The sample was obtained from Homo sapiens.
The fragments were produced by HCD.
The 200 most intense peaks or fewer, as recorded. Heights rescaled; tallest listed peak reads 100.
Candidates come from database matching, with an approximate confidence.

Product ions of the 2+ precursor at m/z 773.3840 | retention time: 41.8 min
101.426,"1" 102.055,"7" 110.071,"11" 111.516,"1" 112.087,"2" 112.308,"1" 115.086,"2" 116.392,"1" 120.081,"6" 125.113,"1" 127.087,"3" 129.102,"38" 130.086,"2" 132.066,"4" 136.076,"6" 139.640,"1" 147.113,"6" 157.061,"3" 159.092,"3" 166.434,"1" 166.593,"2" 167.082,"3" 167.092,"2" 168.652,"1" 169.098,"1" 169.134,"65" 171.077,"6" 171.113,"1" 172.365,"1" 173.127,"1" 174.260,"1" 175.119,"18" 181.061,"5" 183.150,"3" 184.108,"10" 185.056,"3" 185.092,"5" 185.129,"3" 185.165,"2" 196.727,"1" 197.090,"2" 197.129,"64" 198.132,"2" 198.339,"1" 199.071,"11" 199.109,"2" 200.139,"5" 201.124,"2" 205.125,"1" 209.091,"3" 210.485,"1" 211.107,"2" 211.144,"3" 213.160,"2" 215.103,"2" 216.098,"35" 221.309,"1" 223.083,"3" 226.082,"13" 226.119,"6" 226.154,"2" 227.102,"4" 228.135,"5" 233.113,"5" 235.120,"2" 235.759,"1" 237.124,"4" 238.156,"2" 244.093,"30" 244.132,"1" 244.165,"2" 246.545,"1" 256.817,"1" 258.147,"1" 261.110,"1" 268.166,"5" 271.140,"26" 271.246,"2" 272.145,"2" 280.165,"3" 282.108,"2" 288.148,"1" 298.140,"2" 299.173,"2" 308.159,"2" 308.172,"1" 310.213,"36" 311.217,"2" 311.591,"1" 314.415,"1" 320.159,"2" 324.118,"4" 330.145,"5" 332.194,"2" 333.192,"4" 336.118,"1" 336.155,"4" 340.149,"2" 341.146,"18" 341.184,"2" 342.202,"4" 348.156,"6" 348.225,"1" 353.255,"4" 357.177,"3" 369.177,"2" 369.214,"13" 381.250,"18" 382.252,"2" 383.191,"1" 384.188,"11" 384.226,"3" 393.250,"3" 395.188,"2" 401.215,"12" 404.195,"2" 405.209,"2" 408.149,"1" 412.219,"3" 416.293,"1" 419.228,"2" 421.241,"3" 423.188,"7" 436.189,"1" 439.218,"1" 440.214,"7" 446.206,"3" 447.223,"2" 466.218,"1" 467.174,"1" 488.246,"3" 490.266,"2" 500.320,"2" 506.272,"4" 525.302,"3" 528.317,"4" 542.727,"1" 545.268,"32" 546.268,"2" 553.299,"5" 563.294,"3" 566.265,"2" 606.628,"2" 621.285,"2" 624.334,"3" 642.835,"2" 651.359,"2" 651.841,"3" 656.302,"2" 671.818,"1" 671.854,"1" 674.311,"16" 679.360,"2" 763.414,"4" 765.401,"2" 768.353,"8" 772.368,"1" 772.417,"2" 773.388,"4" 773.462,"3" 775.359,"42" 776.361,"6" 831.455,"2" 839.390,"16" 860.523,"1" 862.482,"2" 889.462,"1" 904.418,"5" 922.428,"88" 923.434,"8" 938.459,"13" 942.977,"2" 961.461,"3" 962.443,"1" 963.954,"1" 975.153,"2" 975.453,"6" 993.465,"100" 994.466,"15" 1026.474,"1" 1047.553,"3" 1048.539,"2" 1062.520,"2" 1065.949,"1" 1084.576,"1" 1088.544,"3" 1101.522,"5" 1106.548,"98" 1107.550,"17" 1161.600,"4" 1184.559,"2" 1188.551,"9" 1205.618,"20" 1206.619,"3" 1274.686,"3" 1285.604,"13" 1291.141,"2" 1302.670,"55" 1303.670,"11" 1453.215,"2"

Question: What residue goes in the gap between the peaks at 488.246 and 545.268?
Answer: Difference 57.022, in line with glycine (G) (residue mass 57.021).

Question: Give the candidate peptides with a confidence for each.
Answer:
#1 NEPVLAFTQ(deam)GSPER (99%)

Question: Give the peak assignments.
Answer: 993.465 -> y9; 1106.548 -> y10; 922.428 -> y8; 169.134 -> PV-CO internal; 197.129 -> PV internal; 1302.670 -> y12; 775.359 -> y7; 310.213 -> PVL internal; 216.098 -> a2; 545.268 -> y5; 244.093 -> b2; 1205.618 -> y11; 381.250 -> PVLA internal; 175.119 -> y1; 341.146 -> b3; 1107.550 -> y10 isotope; 674.311 -> y6; 994.466 -> y9 isotope; 226.082 -> b2-H2O; 401.215 -> y3; 1303.670 -> y12 isotope; 384.188 -> y3-NH3; 923.434 -> y8 isotope; 440.214 -> b4; 423.188 -> b4-NH3; 102.055 -> imm(E); 776.361 -> y7 isotope; 120.081 -> imm(F); 975.453 -> y9-H2O; 185.092 -> SP internal; 904.418 -> y8-H2O; 553.299 -> b5; 227.102 -> EP internal; 324.118 -> b3-NH3; 528.317 -> PVLAF internal; 488.246 -> y4; 412.219 -> a4; 651.841 -> y12^2; 624.334 -> b6; 1206.619 -> y11 isotope; 185.129 -> LA internal; 209.091 -> EP-H2O internal; 525.302 -> a5; 167.082 -> SP-H2O internal; 1088.544 -> y10-H2O; 213.160 -> VL internal; 320.159 -> AFT internal; 546.268 -> y5 isotope; 112.087 -> imm(R-NH3); 311.217 -> PVL internal isotope; 642.835 -> y12-H2O^2; 198.132 -> PV internal isotope; 185.165 -> VL-CO internal; 656.302 -> y6-H2O; 382.252 -> PVLA internal isotope; 332.194 -> LAF internal; 199.109 -> EP-CO internal

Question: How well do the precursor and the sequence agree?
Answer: Taking 773.3808 as the calculated m/z, the error equals +4.1 ppm.

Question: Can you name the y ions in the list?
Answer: y1, y3, y4, y5, y6, y7, y8, y9, y10, y11 and y12.

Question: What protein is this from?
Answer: Delta-1-pyrroline-5-carboxylate dehydrogenase, mitochondrial (ALDH4A1, P30038), residues 34 to 47.

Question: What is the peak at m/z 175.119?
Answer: m/z 175.119 = y1; the last residue (R), charge 1+.